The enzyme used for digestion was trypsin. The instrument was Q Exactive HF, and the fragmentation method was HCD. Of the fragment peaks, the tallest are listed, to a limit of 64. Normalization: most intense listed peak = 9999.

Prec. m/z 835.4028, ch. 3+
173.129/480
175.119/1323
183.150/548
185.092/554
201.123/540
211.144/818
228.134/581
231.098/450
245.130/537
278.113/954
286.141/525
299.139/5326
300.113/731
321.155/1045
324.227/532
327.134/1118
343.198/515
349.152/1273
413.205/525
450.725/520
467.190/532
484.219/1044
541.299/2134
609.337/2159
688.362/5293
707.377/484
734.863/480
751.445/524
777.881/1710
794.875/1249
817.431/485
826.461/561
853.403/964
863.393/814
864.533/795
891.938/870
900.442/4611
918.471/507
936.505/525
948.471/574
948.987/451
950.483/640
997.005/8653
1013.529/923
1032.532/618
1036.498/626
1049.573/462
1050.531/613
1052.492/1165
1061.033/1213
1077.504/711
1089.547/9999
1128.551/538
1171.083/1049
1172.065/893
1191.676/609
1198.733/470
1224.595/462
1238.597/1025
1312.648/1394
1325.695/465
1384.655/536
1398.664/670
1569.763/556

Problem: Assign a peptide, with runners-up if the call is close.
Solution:
1. YYGGAPLIDRPYGLDEDYSIAR: 90%

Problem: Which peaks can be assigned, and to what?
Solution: [(175.119, "y1"), (609.337, "y5"), (853.403, "y7"), (1398.664, "y12"), (777.881, "y13^2"), (891.938, "y15^2"), (948.471, "y16^2"), (997.005, "y17^2"), (1032.532, "y18^2"), (1061.033, "y19^2"), (1089.547, "y20^2"), (1171.083, "y21^2"), (327.134, "b2"), (817.431, "b8-18"), (299.139, "a2"), (173.129, "int(SI-28)"), (183.150, "int(PL-28)"), (201.123, "int(SI)"), (211.144, "int(PL)"), (278.113, "int(YGG)"), (286.141, "int(GLD)"), (324.227, "int(PLI)"), (349.152, "int(YGGA)")]

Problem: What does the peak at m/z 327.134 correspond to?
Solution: mz=327.134; ion=b2; description=the first 2 residues (YY), charge 1+

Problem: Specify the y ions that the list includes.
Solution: y1, y5, y7, y12, y13, y15, y16, y17, y18, y19, y20 and y21.

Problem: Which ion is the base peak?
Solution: The signal at m/z 1089.547 is annotated y20^2: the last 20 residues (GGAPLIDRPYGLDEDYSIAR), charge 2+.

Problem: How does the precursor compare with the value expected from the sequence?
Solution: Theoretical m/z 835.4079; mass error -6.1 ppm.